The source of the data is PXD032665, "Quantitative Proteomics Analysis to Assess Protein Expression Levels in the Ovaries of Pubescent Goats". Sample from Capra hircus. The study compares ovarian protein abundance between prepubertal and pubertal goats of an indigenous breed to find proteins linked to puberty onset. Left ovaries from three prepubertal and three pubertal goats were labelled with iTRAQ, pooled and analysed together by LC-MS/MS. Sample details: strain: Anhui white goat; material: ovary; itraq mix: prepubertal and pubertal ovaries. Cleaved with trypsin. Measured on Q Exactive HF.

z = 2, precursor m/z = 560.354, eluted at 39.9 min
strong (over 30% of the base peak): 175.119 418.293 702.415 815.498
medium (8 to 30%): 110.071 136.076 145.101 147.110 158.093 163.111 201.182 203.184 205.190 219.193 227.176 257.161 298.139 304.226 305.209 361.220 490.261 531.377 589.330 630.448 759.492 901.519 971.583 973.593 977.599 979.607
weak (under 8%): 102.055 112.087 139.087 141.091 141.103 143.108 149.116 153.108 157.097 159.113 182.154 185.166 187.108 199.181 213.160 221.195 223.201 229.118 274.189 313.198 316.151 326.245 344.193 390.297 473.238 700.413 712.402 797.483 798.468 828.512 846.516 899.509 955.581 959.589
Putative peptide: (itraq8)-LLVESVR
Reliability: 0.99
Mods: an iTRAQ 8-plex tag on the N-terminus; Share of listed intensity explained: 43%; Backbone bonds with an ion: 6 of 6; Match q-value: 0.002; From protein: CAP-Gly domain containing linker protein 2 (CLIP2, A0A452FGC5); Position in protein: 418-424; Taxon: Capra hircus
Fragment matches:
  102.06 immonium E
  112.09 immonium R-NH3
  158.09 y1-NH3
  175.12 y1
  257.16 y2-NH3
  274.19 y2
  298.14 internal VES-H2O
  316.15 internal VES
  344.19 y3-NH3
  361.22 y3
  390.30 a1
  418.29 b1
  473.24 y4-NH3
  490.26 y4
  531.38 b2
  589.33 y5
  630.45 b3
  702.42 y6
  759.49 b4
  828.51 b5-H2O
  846.52 b5